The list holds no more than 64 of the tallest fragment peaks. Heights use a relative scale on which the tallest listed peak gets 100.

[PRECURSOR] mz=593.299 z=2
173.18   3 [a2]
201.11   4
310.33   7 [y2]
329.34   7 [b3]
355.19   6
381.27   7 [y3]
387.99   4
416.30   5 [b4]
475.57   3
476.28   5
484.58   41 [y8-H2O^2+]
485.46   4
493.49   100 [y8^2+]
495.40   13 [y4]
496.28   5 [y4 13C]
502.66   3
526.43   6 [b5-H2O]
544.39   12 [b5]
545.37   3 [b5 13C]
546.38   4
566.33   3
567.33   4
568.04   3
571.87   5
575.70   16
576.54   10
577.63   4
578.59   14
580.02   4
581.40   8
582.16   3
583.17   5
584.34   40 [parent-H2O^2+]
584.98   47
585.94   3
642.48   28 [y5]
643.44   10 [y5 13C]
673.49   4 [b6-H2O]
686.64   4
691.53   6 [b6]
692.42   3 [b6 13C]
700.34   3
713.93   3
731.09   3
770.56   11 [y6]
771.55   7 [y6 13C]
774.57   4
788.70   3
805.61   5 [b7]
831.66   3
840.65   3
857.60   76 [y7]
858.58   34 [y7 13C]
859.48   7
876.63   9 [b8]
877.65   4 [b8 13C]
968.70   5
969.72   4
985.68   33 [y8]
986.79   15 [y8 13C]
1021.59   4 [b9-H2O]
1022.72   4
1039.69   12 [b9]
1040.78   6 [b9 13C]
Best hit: SLQSQFNAYK, probability 0.99
Explained intensity: 71%; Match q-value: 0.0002; Protein: alpha,alpha-trehalose-phosphate synthase (UDP-forming) (TPS2, D8T2E5); Neutral mass: 1184.583 Da

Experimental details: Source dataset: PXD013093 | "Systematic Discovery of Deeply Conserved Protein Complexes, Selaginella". Biological source: Selaginella moellendorffii. Recorded for this sample: run type: fraction series; material: green tissue; extract: native protein extract, size exclusion chromatography; fraction: SEC fraction 06. Peptides were generated by digestion with trypsin. The spectra were recorded on Orbitrap Fusion Lumos. Expect fragment mass errors of up to 0.5 m/z.